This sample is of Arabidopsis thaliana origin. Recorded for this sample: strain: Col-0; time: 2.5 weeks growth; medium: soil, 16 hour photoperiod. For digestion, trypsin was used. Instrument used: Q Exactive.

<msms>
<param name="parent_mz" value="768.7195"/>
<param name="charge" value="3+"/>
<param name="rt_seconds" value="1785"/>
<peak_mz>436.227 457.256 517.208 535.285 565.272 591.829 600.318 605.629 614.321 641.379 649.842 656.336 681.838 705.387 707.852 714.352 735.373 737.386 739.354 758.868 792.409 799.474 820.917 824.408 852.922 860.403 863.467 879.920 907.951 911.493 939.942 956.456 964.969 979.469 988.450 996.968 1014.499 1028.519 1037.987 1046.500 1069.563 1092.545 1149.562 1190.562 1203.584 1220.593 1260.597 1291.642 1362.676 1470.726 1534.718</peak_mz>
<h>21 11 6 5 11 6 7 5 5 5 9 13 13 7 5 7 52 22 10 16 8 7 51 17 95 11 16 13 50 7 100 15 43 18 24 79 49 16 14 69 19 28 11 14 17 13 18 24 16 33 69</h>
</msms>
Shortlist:
#1 IVVNC(pam)GIGDAAQNDKGLEAAM(ox)K, 0.90
PTMs: propionamide on C5 and oxidation on M21
Calculated monoisotopic mass: 2303.1250 Da
Intensity explained: 76%
Cleavages seen: 15 of 21
Residues the ladder does not order: I1-V2, N13-D14, G16-L17, A19-K22
Labelled peaks:
| m/z | ion |
|---|---|
| 939.942 | y18++ |
| 852.922 | y17++ |
| 996.968 | y19++ |
| 1046.500 | y20++ |
| 1534.718 | y15 |
| 735.373 | y7 |
| 820.917 | y17-CH4SO++ |
| 1014.499 | y20-CH4SO++ |
| 964.969 | y19-CH4SO++ |
| 1470.726 | y15-CH4SO |
| 1092.545 | y10 |
| 1291.642 | y12 |
| 988.450 | y19-NH3++ |
| 436.227 | y4 |
| 1203.584 | y11-NH3 |
| 824.408 | y16++ |
| 1362.676 | y13 |
| 758.868 | y15-H2O++ |
| 863.467 | y8 |
| 1037.987 | y20-NH3++ |
| 681.838 | y13++ |
| 1220.593 | y11 |
| 565.272 | y5 |
| 739.354 | y14++ |
| 649.842 | y13-CH4SO++ |
| 792.409 | y16-CH4SO++ |
| 799.474 | y8-CH4SO |
| 600.318 | b5 |